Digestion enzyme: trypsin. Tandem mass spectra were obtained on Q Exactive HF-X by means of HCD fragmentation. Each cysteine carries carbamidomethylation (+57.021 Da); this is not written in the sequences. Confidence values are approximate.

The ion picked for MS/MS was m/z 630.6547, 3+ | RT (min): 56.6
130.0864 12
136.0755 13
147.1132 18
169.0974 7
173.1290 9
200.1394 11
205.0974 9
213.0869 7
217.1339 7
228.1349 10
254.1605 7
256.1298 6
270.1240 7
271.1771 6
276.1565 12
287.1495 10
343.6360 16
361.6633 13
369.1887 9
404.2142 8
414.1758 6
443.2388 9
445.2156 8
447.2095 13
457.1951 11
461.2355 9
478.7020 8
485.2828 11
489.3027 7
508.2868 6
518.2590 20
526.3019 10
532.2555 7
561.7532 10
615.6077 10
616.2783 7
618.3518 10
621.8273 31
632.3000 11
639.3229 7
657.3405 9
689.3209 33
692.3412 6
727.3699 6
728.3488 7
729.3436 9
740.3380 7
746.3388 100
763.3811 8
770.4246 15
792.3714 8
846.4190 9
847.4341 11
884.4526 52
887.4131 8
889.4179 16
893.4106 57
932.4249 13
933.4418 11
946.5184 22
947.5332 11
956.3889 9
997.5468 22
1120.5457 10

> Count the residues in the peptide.
Residues: 21.

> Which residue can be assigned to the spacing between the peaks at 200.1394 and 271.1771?
A residue mass of 71.0371, that of alanine (A), matches the observed gap of 71.0377.

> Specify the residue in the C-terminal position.
K = lysine.

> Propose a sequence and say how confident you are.
AKAPASPFGGLFGGNGGGAEK - secure

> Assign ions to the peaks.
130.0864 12 y1-NH3
136.0755 13 ?
147.1132 18 y1
169.0974 7 internal AP
173.1290 9 ?
200.1394 11 b2
205.0974 9 internal FG
213.0869 7 ?
217.1339 7 ?
228.1349 10 internal GGL
254.1605 7 ?
256.1298 6 internal PAS
270.1240 7 ?
271.1771 6 b3
276.1565 12 y2
287.1495 10 ?
343.6360 16 ?
361.6633 13 ?
369.1887 9 ?
404.2142 8 y4
414.1758 6 ?
443.2388 9 ?
445.2156 8 ?
447.2095 13 y10++
457.1951 11 ?
461.2355 9 y5
478.7020 8 ?
485.2828 11 ?
489.3027 7 ?
508.2868 6 b6-H2O
518.2590 20 y6
526.3019 10 b6
532.2555 7 y12++
561.7532 10 ?
615.6077 10 ?
616.2783 7 ?
618.3518 10 ?
621.8273 31 ?
632.3000 11 y7
639.3229 7 ?
657.3405 9 ?
689.3209 33 y8
692.3412 6 ?
727.3699 6 ?
728.3488 7 ?
729.3436 9 ?
740.3380 7 ?
746.3388 100 y9
763.3811 8 b18-H2O++
770.4246 15 b8
792.3714 8 ?
846.4190 9 ?
847.4341 11 ?
884.4526 52 b10
887.4131 8 ?
889.4179 16 ?
893.4106 57 y10
932.4249 13 ?
933.4418 11 ?
946.5184 22 ?
947.5332 11 ?
956.3889 9 ?
997.5468 22 b11
1120.5457 10 y13

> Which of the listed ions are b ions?
b2, b3, b6, b8, b10 and b11.

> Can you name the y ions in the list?
y1, y2, y4, y5, y6, y7, y8, y9, y10, y12 and y13.

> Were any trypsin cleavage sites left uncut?
Missed after K2; count 1.